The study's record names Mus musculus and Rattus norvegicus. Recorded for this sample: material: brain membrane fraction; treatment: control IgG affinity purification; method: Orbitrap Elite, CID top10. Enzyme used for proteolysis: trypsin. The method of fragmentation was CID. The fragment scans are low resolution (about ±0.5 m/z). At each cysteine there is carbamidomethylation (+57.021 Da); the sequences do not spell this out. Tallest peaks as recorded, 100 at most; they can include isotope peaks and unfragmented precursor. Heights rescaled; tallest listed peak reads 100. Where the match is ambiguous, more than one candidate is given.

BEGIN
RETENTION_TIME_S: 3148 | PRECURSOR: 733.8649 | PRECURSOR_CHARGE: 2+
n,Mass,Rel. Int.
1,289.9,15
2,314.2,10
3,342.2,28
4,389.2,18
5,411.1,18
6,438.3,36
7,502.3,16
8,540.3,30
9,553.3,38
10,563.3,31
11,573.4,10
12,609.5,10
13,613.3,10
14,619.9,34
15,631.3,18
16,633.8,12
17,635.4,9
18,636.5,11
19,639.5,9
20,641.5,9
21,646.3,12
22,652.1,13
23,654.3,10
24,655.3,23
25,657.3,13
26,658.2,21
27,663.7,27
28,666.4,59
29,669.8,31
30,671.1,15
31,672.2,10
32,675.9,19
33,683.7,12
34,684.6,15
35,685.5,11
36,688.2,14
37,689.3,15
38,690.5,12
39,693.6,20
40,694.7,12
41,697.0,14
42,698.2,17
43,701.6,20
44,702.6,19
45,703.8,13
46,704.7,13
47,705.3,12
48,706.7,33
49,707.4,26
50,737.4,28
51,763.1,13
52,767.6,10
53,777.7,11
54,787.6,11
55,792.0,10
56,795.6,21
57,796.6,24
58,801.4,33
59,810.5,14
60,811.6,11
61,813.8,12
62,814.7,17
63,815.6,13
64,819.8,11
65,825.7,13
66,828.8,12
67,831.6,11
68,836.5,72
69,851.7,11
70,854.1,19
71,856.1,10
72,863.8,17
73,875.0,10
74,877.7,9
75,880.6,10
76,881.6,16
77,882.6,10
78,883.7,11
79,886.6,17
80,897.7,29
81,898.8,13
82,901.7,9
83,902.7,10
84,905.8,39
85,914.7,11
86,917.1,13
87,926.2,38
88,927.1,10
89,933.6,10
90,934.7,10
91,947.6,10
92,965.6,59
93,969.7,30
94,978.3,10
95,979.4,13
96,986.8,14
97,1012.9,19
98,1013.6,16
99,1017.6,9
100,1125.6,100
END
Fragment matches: 438.3: y(3), 553.3: y(4), 666.4: y(5), 737.4: y(6), 836.5: y(7), 965.6: y(8), 1125.6: y(9), 563.3: y(9)^2, 619.9: y(10)^2, 342.2: b(3), 502.3: b(4), 631.3: b(5), 801.4: b(7), 613.3: b(5)-H2O, 314.2: a(3)
Putative peptide: [+27.9949]-EAICEVALDYKK
Confidence: fairly high
Next best: -
Modifications: formylation on the N-terminus; Calculated mass: 1465.7123 Da; Error: +2.0 ppm; Explained intensity: 31%; Residues the ladder does not order: E1-A2, Y10-K12